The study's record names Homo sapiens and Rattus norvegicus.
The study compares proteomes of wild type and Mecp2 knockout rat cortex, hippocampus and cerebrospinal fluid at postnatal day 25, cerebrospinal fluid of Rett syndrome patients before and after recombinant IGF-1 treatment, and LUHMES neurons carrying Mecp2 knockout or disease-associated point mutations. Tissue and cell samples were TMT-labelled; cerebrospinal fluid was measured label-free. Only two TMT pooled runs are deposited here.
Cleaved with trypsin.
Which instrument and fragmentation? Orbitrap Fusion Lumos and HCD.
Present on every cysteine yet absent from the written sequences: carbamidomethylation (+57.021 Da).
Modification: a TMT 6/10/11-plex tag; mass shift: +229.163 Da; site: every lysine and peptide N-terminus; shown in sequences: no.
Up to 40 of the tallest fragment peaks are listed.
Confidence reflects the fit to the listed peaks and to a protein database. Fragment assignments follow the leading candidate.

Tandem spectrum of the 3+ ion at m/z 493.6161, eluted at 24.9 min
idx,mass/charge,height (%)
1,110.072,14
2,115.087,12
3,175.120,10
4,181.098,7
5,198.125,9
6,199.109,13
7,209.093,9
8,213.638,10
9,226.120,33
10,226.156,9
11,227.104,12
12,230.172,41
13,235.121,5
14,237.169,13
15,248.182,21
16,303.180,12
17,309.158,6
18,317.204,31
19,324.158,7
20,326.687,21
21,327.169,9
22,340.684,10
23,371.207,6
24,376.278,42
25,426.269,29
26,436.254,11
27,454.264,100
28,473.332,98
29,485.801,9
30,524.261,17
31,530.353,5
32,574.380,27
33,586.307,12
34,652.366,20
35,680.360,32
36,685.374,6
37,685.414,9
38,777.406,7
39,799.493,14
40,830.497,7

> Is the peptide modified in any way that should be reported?
No, nothing to report.

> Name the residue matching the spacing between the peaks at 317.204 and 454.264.
The spacing of 137.060 matches histidine (H), whose residue mass is 137.059.

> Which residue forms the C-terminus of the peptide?
Lysine, written K.

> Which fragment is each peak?
376.278 y1 +K; 473.332 y2 +P; 237.169 y2++; 574.380 y3 +T; 799.493 y5 +PQ; 317.204 b1 +S; 454.264 b2 +H; 680.360 b4 +PE; 340.684 b4++; 685.414 y4-NH3; 436.254 b2-H2O; 426.269 a2; 652.366 a4; 181.098 int. TP-H2O; 198.125 int. PQ-CO; 199.109 int. TP; 209.093 int. PE-H2O; 226.120 int. PQ; 227.104 int. PE; 235.121 int. HP; 309.158 int. PQT-H2O; 324.158 int. PEP; 327.169 int. PQT; 110.072 immonium H; 230.172 whole tag

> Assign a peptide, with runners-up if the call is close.
SHPEPQTPK
Match confidence: 0.99
Next best: n/a

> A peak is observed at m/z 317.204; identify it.
The signal at m/z 317.204 corresponds to b1, namely the first residue (S), charge 1+.